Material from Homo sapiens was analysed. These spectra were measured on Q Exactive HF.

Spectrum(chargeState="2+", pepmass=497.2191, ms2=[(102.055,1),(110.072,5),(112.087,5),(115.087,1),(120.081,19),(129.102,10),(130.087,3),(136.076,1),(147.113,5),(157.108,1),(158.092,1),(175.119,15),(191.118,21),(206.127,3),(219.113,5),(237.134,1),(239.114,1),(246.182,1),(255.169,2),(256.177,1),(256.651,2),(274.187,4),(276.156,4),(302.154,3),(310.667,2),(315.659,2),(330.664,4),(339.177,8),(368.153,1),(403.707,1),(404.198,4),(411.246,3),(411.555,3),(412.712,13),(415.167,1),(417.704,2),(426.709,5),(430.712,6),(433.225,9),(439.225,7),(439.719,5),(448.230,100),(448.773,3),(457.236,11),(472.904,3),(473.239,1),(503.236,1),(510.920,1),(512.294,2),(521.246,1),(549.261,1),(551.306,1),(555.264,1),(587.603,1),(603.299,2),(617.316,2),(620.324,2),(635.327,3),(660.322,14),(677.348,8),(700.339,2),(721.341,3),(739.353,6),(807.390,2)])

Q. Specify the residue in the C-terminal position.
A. The residue is arginine (R).

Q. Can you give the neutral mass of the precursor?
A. By the relation M = (m/z − 1.00728) × 2, M is 992.424 Da.

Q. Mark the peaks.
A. y1 +R = 175.119, y4 +GYR = 551.306, y4^2+ = 276.156, b2 +AF = 219.113, y1-H2O = 157.108, y1-NH3 = 158.092, y5-H3PO4 = 620.324, y5-H3PO4^2+ = 310.667, y6-H3PO4 = 677.348, y6-H3PO4^2+ = 339.177, y7-H3PO4^2+ = 412.712, b7-H3PO4 = 721.341, a2 = 191.118, p-H3PO4^2+ = 448.230, immonium R-NH3 = 112.087, immonium F = 120.081, immonium Y = 136.076

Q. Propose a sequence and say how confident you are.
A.
- AFGS[Phospho]GYRR | 99%

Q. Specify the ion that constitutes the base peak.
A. The identity of the m/z 448.230 peak is p-H3PO4^2+: the whole peptide after loss of phosphoric acid.